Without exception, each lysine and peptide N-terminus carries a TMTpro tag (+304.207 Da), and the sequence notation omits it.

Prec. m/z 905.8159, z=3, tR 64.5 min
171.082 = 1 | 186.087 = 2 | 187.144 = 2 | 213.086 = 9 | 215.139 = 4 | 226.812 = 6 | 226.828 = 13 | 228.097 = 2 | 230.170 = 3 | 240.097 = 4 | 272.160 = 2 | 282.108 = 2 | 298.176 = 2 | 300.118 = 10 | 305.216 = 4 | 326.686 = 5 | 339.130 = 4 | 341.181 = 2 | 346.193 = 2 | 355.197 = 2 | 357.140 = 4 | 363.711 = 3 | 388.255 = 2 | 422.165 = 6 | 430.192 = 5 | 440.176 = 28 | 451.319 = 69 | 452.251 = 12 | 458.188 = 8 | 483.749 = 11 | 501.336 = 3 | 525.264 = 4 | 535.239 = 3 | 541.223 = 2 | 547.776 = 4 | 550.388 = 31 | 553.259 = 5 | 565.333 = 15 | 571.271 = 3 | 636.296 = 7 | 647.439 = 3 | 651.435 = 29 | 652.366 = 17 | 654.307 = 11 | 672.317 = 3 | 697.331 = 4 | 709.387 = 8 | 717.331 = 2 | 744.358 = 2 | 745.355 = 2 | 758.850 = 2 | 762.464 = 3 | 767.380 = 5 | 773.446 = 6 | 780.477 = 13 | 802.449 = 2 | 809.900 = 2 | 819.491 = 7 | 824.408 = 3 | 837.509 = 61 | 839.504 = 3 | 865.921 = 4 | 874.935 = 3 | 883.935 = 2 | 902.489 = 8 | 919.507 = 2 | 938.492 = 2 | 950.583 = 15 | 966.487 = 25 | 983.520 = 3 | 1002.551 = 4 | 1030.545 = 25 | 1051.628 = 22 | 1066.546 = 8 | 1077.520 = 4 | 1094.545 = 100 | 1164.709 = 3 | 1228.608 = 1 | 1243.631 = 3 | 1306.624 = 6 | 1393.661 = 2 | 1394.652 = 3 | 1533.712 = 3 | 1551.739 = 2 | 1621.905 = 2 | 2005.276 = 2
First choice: M(ox)ISGQEQPDSGTITLGETVK 0.99
Calculated monoisotopic mass: 2714.4294 Da
Intensity explained: 66%
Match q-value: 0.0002
Stretches of unproven order: Q5-E6, P8-D9, G11-T12, L15-G16
Assigned peaks: internal-GQ at 186.087 | internal-TI-28 at 187.144 | internal-PD at 213.086 | internal-TI at 215.139 | internal-GTI at 272.160 | internal-PDS-18 at 282.108 | internal-PDS at 300.118 | intact tag at 305.216 | internal-PDSG at 357.140 | y1 at 451.319 | b1 at 452.251 | internal-PDSGT at 458.188 | b2-64 at 501.336 | y2 at 550.388 | b2 at 565.333 | internal-PDSGTI at 571.271 | y3 at 651.435 | b3 at 652.366 | b4 at 709.387 | y4-18 at 762.464 | b5-64 at 773.446 | y4 at 780.477 | y13-18(2+) at 802.449 | y5-18 at 819.491 | b6-64 at 902.489 | a6 at 938.492 | y6 at 950.583 | b6 at 966.487 | b7-64 at 1030.545 | y7 at 1051.628 | a7 at 1066.546 | b7-17 at 1077.520 | b7 at 1094.545 | y8 at 1164.709 | b9 at 1306.624 | b10 at 1393.661 | b12-18 at 1533.712 | b12 at 1551.739 | y13 at 1621.905

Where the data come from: Proteins were proteolysed with trypsin. The mass spectrometer used for acquisition was Orbitrap Fusion Lumos.